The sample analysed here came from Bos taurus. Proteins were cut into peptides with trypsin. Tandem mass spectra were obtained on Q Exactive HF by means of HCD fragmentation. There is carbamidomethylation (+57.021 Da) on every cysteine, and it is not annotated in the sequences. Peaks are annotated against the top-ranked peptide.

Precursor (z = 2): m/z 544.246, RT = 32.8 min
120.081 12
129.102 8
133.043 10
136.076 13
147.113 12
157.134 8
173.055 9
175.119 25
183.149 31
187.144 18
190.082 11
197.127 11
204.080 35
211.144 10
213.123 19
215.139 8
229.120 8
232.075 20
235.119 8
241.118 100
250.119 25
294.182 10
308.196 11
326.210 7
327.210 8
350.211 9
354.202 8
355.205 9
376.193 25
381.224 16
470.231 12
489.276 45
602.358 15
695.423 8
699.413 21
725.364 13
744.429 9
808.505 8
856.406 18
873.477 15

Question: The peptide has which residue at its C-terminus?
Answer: Lysine (K).

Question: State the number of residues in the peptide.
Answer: A total of 9 residues.

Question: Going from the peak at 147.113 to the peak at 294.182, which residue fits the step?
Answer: A difference of 147.069 is observed; it matches phenylalanine (F), residue mass 147.068.

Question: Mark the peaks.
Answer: 147.113 = y1 +K | 294.182 = y2 +F | 725.364 = y6 | 856.406 = y7 +M | 232.075 = b2 +CA | 129.102 = y1-H2O | 133.043 = a1 | 204.080 = a2 | 120.081 = immonium F

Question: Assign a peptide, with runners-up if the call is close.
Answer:
* CAMCASLFK | 0.90